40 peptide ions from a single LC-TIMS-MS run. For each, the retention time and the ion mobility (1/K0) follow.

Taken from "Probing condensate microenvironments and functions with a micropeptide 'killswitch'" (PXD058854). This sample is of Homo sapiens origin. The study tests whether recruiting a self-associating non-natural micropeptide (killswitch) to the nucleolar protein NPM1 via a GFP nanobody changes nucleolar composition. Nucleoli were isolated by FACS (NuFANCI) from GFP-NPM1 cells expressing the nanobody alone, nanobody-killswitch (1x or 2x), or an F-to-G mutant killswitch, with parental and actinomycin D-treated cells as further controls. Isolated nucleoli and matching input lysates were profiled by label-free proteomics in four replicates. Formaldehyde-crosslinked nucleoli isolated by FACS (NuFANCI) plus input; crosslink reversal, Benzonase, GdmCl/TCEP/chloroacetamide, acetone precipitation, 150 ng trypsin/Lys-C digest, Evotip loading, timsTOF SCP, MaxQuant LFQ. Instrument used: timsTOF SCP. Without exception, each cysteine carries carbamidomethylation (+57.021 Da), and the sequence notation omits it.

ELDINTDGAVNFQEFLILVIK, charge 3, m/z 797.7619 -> 1/K0 0.996, RT 64.3 min
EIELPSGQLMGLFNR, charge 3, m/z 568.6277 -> 1/K0 0.878, RT 55.8 min
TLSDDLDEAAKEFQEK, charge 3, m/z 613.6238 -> 1/K0 0.906, RT 42.2 min
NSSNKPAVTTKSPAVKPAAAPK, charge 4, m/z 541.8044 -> 1/K0 0.900, RT 13.8 min
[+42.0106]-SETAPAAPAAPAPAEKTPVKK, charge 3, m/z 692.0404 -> 1/K0 0.893, RT 20.2 min
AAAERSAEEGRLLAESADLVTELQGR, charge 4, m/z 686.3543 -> 1/K0 0.932, RT 46.9 min
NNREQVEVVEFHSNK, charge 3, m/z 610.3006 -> 1/K0 0.878, RT 20.3 min
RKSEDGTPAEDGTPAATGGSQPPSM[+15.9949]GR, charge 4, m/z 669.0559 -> 1/K0 0.887, RT 13.3 min
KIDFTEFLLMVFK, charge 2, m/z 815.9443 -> 1/K0 1.091, RT 63.9 min
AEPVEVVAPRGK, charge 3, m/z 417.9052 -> 1/K0 0.743, RT 19.5 min
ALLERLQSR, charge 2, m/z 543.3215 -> 1/K0 0.888, RT 23.1 min
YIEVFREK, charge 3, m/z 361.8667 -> 1/K0 0.700, RT 25.2 min
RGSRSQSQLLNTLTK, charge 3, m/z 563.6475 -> 1/K0 0.838, RT 23.7 min
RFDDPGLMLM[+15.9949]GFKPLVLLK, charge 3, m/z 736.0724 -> 1/K0 1.052, RT 56.6 min
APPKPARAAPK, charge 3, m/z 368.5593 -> 1/K0 0.706, RT 10.7 min
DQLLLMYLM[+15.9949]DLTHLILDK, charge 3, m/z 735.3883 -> 1/K0 0.971, RT 65.0 min
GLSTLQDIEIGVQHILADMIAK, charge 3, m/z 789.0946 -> 1/K0 0.977, RT 64.6 min
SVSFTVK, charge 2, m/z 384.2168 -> 1/K0 0.721, RT 28.4 min
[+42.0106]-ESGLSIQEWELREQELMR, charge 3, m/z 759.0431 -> 1/K0 0.912, RT 42.2 min
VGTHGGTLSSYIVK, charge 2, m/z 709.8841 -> 1/K0 1.010, RT 27.3 min
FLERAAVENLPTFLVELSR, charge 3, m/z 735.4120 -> 1/K0 0.905, RT 59.2 min
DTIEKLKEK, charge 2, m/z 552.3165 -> 1/K0 0.872, RT 14.2 min
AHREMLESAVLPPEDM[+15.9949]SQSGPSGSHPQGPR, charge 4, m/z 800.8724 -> 1/K0 1.008, RT 26.2 min
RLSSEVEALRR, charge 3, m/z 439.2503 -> 1/K0 0.759, RT 18.5 min
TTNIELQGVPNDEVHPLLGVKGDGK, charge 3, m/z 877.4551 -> 1/K0 1.021, RT 37.8 min
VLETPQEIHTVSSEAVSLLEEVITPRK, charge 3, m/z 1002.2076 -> 1/K0 1.225, RT 62.8 min
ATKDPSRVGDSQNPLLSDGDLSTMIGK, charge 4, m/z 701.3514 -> 1/K0 0.942, RT 40.7 min
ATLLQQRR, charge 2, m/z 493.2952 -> 1/K0 0.847, RT 14.3 min
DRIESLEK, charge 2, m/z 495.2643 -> 1/K0 0.830, RT 15.3 min
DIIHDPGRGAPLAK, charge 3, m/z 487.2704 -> 1/K0 0.863, RT 23.3 min
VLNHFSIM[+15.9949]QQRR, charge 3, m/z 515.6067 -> 1/K0 0.797, RT 19.8 min
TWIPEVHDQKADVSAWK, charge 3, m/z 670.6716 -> 1/K0 0.897, RT 34.3 min
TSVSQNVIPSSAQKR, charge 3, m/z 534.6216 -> 1/K0 0.828, RT 18.9 min
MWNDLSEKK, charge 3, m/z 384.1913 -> 1/K0 0.680, RT 19.6 min
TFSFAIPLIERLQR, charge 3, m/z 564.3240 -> 1/K0 0.881, RT 55.6 min
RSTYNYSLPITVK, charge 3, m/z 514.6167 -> 1/K0 0.801, RT 34.6 min
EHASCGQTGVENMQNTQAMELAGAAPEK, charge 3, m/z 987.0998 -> 1/K0 1.085, RT 30.6 min
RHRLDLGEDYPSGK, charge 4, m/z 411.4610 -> 1/K0 0.718, RT 17.2 min
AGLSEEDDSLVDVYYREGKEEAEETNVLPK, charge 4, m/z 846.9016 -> 1/K0 0.999, RT 44.0 min
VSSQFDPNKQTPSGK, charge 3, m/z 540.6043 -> 1/K0 0.738, RT 15.2 min